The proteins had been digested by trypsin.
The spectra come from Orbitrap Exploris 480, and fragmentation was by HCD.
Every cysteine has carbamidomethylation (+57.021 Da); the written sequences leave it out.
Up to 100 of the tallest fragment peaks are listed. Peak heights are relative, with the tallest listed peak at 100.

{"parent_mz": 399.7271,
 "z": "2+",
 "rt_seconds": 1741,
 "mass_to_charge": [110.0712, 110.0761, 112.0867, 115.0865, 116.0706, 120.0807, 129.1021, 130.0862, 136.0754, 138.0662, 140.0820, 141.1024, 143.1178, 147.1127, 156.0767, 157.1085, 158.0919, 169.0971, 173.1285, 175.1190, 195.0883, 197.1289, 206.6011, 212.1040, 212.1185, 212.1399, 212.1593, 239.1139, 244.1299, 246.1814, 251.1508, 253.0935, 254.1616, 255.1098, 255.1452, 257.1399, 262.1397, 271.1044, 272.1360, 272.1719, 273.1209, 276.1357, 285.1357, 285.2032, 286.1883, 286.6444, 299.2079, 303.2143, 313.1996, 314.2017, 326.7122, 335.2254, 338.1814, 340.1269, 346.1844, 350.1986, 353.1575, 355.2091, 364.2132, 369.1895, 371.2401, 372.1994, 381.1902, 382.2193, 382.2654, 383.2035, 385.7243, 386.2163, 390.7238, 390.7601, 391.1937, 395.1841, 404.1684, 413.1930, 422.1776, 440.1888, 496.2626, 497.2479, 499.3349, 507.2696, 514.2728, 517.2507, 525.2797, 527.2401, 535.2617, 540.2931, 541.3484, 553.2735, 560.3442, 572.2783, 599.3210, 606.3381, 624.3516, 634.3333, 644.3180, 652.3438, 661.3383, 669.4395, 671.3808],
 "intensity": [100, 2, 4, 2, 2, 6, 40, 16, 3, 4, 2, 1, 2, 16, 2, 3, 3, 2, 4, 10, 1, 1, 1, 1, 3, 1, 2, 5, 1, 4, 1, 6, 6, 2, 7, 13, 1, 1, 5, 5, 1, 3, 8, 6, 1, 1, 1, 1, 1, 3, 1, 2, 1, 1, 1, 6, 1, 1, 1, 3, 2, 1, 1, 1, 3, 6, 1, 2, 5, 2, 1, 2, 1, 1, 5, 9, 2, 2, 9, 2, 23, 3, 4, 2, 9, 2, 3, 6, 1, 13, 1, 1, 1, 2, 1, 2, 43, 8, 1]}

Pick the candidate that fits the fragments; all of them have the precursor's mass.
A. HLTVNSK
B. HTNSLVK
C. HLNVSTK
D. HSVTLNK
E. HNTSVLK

B, sequence HTNSLVK. The number of matched b and y ions is 3 for A, 8 for B, 3 for C, 2 for D and 4 for E.

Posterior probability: 0.90
Peak assignments: 147.1127: y1, 246.1814: y2, 560.3442: y5, 239.1139: b2, 353.1575: b3, 440.1888: b4, 553.2735: b5, 652.3438: b6, 129.1021: y1-H2O, 130.0862: y1-NH3, 422.1776: b4-H2O, 535.2617: b5-H2O, 634.3333: b6-H2O, 525.2797: a5, 624.3516: a6, 390.7238: p-H2O²⁺, 110.0712: H immonium